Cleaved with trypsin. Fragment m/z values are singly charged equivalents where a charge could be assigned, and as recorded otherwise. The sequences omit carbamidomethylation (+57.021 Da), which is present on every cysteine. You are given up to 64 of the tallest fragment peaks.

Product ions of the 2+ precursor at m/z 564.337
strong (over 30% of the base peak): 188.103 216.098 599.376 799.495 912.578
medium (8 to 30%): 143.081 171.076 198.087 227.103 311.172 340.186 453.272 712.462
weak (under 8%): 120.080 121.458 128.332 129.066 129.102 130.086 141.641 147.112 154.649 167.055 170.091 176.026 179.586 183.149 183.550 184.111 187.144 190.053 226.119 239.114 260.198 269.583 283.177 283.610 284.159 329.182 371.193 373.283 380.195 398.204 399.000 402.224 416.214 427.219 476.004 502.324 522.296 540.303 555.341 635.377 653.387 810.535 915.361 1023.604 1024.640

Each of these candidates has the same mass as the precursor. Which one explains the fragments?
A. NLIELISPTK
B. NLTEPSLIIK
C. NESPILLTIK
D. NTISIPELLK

D, peptide NTISIPELLK. Ion types: b and y; matched: 1 for A, 5 for B, 2 for C and 11 for D.

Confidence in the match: confident, 99%
Peak labels:
ion	m/z
y1	147.112
y2	260.198
y3	373.283
y4	502.324
y5	599.376
y6	712.462
y7	799.495
y8	912.578
b2	216.098
b3	329.182
b4	416.214
y1-H2O	129.102
y1-NH3	130.086
b2-H2O	198.087
b3-H2O	311.172
b4-H2O	398.204
a2	188.103
int(PE)	227.103
int(IPE)	340.186
int(SIPE)	427.219
int(IPEL)	453.272